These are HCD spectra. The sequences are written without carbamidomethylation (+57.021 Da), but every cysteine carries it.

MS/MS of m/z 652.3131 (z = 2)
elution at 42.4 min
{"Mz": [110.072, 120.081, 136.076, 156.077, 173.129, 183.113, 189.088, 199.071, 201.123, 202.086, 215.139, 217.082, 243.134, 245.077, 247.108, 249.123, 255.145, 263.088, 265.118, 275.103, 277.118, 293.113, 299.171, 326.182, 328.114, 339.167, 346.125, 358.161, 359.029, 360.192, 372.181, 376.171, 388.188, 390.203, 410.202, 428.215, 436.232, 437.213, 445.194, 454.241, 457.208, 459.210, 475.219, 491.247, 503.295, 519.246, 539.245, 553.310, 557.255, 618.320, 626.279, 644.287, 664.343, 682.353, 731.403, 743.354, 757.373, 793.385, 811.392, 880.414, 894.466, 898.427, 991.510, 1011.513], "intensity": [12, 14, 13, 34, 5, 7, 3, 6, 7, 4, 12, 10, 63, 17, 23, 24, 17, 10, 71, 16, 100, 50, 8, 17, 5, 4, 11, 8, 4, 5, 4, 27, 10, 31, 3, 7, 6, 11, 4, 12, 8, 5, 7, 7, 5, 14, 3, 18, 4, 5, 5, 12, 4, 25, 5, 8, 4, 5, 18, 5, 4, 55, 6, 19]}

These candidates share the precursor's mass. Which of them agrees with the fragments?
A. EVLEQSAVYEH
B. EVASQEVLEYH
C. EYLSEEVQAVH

C.

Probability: 99%
Matched peaks: 156.077 (y1), 255.145 (y2), 326.182 (y3), 454.241 (y4), 553.310 (y5), 682.353 (y6), 811.392 (y7), 898.427 (y8), 1011.513 (y9), 293.113 (b2), 436.232 (y4-18), 437.213 (y4-17), 664.343 (y6-18), 793.385 (y7-18), 880.414 (y8-18), 275.103 (b2-18), 388.188 (b3-18), 475.219 (b4-18), 265.118 (a2), 173.129 (int LS-28), 183.113 (int LS-18), 189.088 (int SE-28), 199.071 (int SE-18), 201.123 (int LS), 217.082 (int SE), 299.171 (int VQA), 328.114 (int SEE-18), 346.125 (int SEE), 358.161 (int EEV), 428.215 (int EVQA), 445.194 (int SEEV), 459.210 (int LSEE), 110.072 (Imm-H), 136.076 (Imm-Y)